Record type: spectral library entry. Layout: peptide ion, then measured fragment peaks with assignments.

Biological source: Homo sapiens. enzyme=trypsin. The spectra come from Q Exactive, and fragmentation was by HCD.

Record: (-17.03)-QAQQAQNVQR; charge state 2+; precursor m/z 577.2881
(101.071 m/z, 45) [Q immonium]
(102.055 m/z, 28)
(109.559 m/z, 12)
(110.072 m/z, 70)
(112.051 m/z, 17)
(116.133 m/z, 12)
(119.832 m/z, 14)
(119.870 m/z, 16)
(119.883 m/z, 19)
(119.892 m/z, 24)
(119.908 m/z, 30)
(119.916 m/z, 29)
(119.926 m/z, 21)
(119.937 m/z, 32)
(119.950 m/z, 19)
(121.968 m/z, 13)
(129.102 m/z, 73)
(130.087 m/z, 27)
(136.076 m/z, 28)
(141.065 m/z, 14)
(143.118 m/z, 23)
(147.113 m/z, 31)
(155.081 m/z, 20) [a2]
(175.119 m/z, 67) [y1]
(183.077 m/z, 14) [b2]
(199.071 m/z, 15)
(200.102 m/z, 38)
(217.622 m/z, 13)
(226.119 m/z, 19)
(239.094 m/z, 18)
(243.138 m/z, 13)
(251.151 m/z, 13)
(257.124 m/z, 19)
(262.151 m/z, 32)
(285.009 m/z, 26)
(299.061 m/z, 18)
(303.177 m/z, 16) [y2]
(311.134 m/z, 53) [b3]
(328.161 m/z, 20) [internal AQQ]
(355.070 m/z, 100)
(439.194 m/z, 23) [b4]
(447.231 m/z, 26)
(479.614 m/z, 43)
(479.695 m/z, 38)
(479.844 m/z, 24)
(516.286 m/z, 38) [y4]
(562.258 m/z, 38)
(567.776 m/z, 30)
(606.237 m/z, 15)
(627.334 m/z, 19)
(644.340 m/z, 32) [y5]
(715.379 m/z, 57) [y6]
(761.345 m/z, 19)
P(correct): 0.99

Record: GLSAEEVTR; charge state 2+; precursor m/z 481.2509
(101.071 m/z, 10)
(102.055 m/z, 18) [E immonium]
(110.071 m/z, 39)
(112.076 m/z, 47)
(112.087 m/z, 5) [R-NH3 immonium]
(120.081 m/z, 15)
(129.102 m/z, 56)
(130.065 m/z, 4)
(130.086 m/z, 9)
(131.070 m/z, 5)
(131.081 m/z, 14)
(136.076 m/z, 16)
(143.118 m/z, 100) [a2]
(147.113 m/z, 14)
(155.081 m/z, 5)
(158.093 m/z, 5) [y1-NH3]
(159.076 m/z, 15)
(169.133 m/z, 4)
(171.113 m/z, 34) [b2]
(173.092 m/z, 9)
(173.128 m/z, 5)
(175.107 m/z, 35)
(175.119 m/z, 15) [y1]
(185.092 m/z, 4)
(187.071 m/z, 10)
(197.128 m/z, 6)
(201.087 m/z, 10)
(201.123 m/z, 6)
(213.087 m/z, 8)
(214.052 m/z, 4)
(226.118 m/z, 5)
(234.144 m/z, 4)
(240.134 m/z, 15) [b3-H2O]
(244.165 m/z, 4)
(249.091 m/z, 5)
(258.145 m/z, 10) [b3]
(259.139 m/z, 4) [y2-NH3]
(262.151 m/z, 4)
(268.129 m/z, 4)
(276.167 m/z, 8) [y2]
(284.124 m/z, 5)
(286.139 m/z, 44)
(302.133 m/z, 5)
(304.149 m/z, 9)
(311.171 m/z, 4) [b4-H2O]
(316.113 m/z, 7)
(339.167 m/z, 7)
(357.176 m/z, 6)
(375.233 m/z, 12) [y3]
(399.149 m/z, 6)
(417.162 m/z, 4) [internal SAEE]
(470.183 m/z, 6)
(479.497 m/z, 4)
(488.246 m/z, 4)
(504.277 m/z, 22) [y4]
(581.302 m/z, 4)
(601.331 m/z, 7)
(615.310 m/z, 4) [y5-H2O]
(633.320 m/z, 33) [y5]
(672.401 m/z, 4)
(673.408 m/z, 10)
(704.357 m/z, 20) [y6]
(714.415 m/z, 7)
(791.389 m/z, 57) [y7]
P(correct): 0.99